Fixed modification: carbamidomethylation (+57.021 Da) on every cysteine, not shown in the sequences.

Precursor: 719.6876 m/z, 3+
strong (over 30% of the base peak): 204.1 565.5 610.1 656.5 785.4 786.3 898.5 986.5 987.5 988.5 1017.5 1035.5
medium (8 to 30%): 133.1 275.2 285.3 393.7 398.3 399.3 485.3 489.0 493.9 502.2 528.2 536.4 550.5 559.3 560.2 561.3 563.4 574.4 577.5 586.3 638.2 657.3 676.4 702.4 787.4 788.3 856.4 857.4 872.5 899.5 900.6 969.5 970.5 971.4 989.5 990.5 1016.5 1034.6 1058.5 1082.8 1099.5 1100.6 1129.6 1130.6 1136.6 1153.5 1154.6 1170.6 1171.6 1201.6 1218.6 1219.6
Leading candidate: GINLSSGDQNLAPEIGMQEIA (90%)
Mods: none | Formula: C90H149N25O34S | Monoisotopic mass: 2156.0419 Da | Taxon: Homo sapiens | Neutral mass: 2156.041 Da | Residues whose order the peaks leave open: G1-N3, S6-N10, P13-I20
Explained peaks: 285.3 [b3], 398.3 [b4], 485.3 [b5], 493.9 [b10^2+], 550.5 [b11^2+], 872.5 [b9 or y8-H2O], 970.5 [y9-NH3], 971.4 [y9-NH3 M+1], 986.5 [b10], 987.5 [y9], 988.5 [y9 M+1], 1034.6 [b20^2+], 1058.5 [y10], 1099.5 [b11], 1100.6 [b11 M+1], 1170.6 [b12], 1171.6 [y11]

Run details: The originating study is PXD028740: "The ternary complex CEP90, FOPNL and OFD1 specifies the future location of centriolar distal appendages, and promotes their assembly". Sample species: Homo sapiens. Sample details: strain: HEK293 Flp-In T-REx; material: centrosome-nucleus complexes; extract: streptavidin pull-down (BioID). The proteins were cleaved with trypsin. Peptides were fragmented with CID and the spectra were recorded on Orbitrap Fusion. The fragment scans are low resolution (about ±0.5 m/z).